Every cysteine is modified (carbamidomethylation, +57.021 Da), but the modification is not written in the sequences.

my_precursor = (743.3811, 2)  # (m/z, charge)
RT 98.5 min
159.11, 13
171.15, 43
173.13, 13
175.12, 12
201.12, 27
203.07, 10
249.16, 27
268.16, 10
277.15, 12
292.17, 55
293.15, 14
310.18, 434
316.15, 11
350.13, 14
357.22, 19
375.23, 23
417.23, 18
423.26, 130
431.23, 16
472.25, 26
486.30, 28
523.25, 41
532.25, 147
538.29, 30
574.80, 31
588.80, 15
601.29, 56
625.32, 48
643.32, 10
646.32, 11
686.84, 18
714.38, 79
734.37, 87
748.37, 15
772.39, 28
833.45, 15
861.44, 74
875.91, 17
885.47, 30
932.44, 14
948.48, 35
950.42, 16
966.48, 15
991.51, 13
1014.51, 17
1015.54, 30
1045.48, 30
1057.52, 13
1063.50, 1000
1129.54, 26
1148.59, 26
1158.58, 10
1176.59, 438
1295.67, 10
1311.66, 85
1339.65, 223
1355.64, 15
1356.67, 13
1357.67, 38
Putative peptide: ISRDELFSDIYK
Posterior probability: 0.99
Mods: none; Molecular formula: C67H104N16O22; Monoisotopic mass: 1484.7511 Da; Error: -2.3 ppm; Intensity explained: 90%; Bond coverage: 11 of 11; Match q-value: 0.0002; Protein match: Translationally-controlled tumor protein (Tpt1, A0A8C2MTK2); Location: 8-19; Organism: Cricetulus griseus; Measured neutral mass: 1484.748 Da
Interpreted peaks: b9+ = 1063.50, b10+ = 1176.59, y2+ = 310.18, b11+ = 1339.65, b9++ = 532.25, y3+ = 423.26, parent-H2O++ = 734.37, a11+ = 1311.66, b6+ = 714.38, b7+ = 861.44, b5+ = 601.29, y2-H2O+ = 292.17, y5+ = 625.32, b9-H2O++ = 523.25, b8+ = 948.48, b9-H2O+ = 1045.48, y7+ = 885.47, y4+ = 538.29, y6+ = 772.39, b2+ = 201.12, internal-IY-CO = 249.16, b4+ = 472.25, a10+ = 1148.59, y9+ = 1129.54, b3+ = 357.22, y11++ = 686.84, y8+ = 1014.51, b7++ = 431.23, a7+ = 833.45, b10++ = 588.80, y11-NH3+ = 1355.64, y2-NH3+ = 293.15, internal-FSD = 350.13, a2+ = 173.13, internal-IY = 277.15, internal-SDI = 316.15, b10-H2O+ = 1158.58, internal-SD = 203.07, y10++ = 643.32

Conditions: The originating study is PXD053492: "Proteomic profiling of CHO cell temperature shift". Origin (species): Cricetulus griseus. Experimental condition: strain: CHO-K1 (monoclonal antibody producing); material: cells; medium: SFM-II; treatment: 37 °C (no shift). Proteolytic enzyme: trypsin. Measured on Orbitrap Eclipse (HCD).